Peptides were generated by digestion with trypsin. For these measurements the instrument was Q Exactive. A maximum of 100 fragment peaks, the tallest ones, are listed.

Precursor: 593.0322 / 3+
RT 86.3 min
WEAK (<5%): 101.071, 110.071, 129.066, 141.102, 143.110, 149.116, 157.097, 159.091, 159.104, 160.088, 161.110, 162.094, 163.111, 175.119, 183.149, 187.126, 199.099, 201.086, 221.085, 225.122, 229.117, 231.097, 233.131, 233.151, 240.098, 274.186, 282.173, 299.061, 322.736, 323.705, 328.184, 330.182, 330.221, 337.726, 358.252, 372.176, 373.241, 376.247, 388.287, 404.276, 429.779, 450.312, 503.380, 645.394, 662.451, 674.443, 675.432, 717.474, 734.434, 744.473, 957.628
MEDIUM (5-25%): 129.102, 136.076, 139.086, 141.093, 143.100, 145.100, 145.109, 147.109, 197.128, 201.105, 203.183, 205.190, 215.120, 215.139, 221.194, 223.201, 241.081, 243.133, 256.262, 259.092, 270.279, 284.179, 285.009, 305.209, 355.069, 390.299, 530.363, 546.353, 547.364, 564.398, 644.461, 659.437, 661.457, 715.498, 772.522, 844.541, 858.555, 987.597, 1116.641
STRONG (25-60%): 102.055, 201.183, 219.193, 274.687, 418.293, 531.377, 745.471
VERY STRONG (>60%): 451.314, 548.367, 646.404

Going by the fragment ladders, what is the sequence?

The precursor has m/z 593.0322 and charge 3+, which gives a neutral mass of 1776.075 Da.

y ladder as read from the C-terminus, with water plus a proton (19.018) as the base:
y1 451.314: +432.296 = K(+304.21)
y2 548.367: +97.053 = P
y3 661.457: +113.090 = L/I
Gap between the last y ion and the whole peptide (MH+): 1115.63 = an open gap

The b series is read from the N-terminus and starts from a proton (1.007):
b1 418.293: +417.286 = L/I with the terminal +304.21
b2 531.377: +113.084 = L/I
b3 646.404: +115.027 = D
b4 745.471: +99.067 = V
b5 858.555: +113.084 = L/I
b6 987.597: +129.042 = E
b7 1116.641: +129.044 = E
(MH+ - H2O) less the final b ion: 642.43 = an open gap

The match is the peptide (itraq8)-ILDVLEEIPK(itraq8). Its calculated mass is 1776.086 Da. The steps do not tell L from I, so the letters chosen there are not shown by the ladders.

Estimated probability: 99%
Ions assigned: 548.367 -> y2; 646.404 -> b3; 451.314 -> y1; 745.471 -> b4; 418.293 -> b1; 274.687 -> y2++; 102.055 -> imm E; 531.377 -> b2; 305.209 -> tag ion; 858.555 -> b5; 987.597 -> b6; 1116.641 -> b7; 243.133 -> internal LE; 259.092 -> internal EE; 241.081 -> internal EE-H2O; 215.139 -> internal LE-CO; 390.299 -> a1; 661.457 -> y3; 717.474 -> a4; 231.097 -> internal EE-CO; 503.380 -> a2; 372.176 -> internal LEE; 229.117 -> internal LD; 225.122 -> internal LE-H2O; 328.184 -> internal LDV